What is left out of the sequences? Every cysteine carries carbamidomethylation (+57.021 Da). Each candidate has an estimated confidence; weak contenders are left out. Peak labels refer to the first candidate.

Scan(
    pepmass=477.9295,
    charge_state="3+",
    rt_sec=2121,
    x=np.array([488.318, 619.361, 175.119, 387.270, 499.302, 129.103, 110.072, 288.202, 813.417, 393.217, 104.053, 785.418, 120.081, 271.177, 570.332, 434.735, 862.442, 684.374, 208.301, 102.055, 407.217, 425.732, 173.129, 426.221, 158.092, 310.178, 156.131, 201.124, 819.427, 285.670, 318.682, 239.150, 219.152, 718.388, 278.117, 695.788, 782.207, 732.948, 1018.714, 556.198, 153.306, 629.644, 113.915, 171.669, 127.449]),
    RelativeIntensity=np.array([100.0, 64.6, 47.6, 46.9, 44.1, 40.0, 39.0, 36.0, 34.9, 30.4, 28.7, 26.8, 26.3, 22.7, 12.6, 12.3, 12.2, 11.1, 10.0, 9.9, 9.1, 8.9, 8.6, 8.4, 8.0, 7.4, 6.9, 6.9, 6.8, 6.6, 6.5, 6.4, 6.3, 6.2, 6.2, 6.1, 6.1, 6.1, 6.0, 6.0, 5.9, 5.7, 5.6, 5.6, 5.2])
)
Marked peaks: 488.32 (y4), 619.36 (y5), 175.12 (y1), 387.27 (y3), 288.20 (y2), 813.42 (b8), 104.05 (Imm-M), 785.42 (a8), 271.18 (y2-NH3), 570.33 (b5), 862.44 (y8), 684.37 (b7), 102.06 (Imm-E), 407.22 (b8^2), 173.13 (internal TV-CO), 158.09 (y1-NH3), 310.18 (y5^2), 201.12 (internal TV), 285.67 (b5^2), 239.15 (b2-NH3), 219.15 (b4-H2O^2)
Call: VRKADGGEMTVIR (near certain, 99%)
Modifications: none; Monoisotopic mass: 1430.7664 Da; Explained intensity: 62%; Bonds covered: 7 of 12; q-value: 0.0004; Protein: Low-density lipoprotein receptor-related protein 2 (LRP2, P98164); Organism: Homo sapiens; Precursor neutral mass: 1430.767 Da; Order taken from the database: V1-D5

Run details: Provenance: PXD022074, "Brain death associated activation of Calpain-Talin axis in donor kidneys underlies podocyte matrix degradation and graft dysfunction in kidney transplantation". Organism of origin: Homo sapiens. Recorded for this sample: run type: fraction series; material: kidney cortex biopsy, pooled; fraction: gel slice 01. Digested with trypsin. Data were collected on Q Exactive HF.